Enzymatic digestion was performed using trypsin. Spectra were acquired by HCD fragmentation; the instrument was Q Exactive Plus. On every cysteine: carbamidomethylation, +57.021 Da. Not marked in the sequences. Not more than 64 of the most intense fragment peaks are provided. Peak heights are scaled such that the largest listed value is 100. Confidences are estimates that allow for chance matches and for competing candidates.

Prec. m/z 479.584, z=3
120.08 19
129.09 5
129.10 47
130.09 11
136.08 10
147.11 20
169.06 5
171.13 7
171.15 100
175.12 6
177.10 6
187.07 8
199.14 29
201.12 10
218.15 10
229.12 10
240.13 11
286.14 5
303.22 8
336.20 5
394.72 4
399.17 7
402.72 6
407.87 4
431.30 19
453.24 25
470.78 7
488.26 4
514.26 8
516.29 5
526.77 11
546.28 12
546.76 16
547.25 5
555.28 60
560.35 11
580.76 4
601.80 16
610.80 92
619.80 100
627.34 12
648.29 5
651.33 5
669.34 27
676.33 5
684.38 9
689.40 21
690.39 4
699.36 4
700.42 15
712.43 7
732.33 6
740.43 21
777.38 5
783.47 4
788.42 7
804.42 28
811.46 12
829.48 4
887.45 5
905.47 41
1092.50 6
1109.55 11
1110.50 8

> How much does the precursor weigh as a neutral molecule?
The value is 1435.730 Da, the product of (m/z − 1.00728) and 3.

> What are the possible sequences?
VVEGFTDEEKRK
Confidence: 0.99

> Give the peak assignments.
120.08 imm F
129.10 y1-H2O
130.09 y1-NH3
147.11 y1
169.06 int EG-H2O
171.15 a2
187.07 int EG
199.14 b2
201.12 int VE-CO
229.12 int VE
286.14 int VEG
303.22 y2
336.20 y5-H2O^2
402.72 y6^2
431.30 y3
453.24 y7^2
514.26 b5-H2O
526.77 y8^2
546.28 y9-H2O^2
555.28 y9^2
560.35 y4
610.80 y10-H2O^2
619.80 y10^2
669.34 y11^2
689.40 y5
804.42 y6
887.45 y7-H2O
905.47 y7
1109.55 y9

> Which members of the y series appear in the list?
y1, y2, y3, y4, y5, y6, y7, y8, y9, y10 and y11.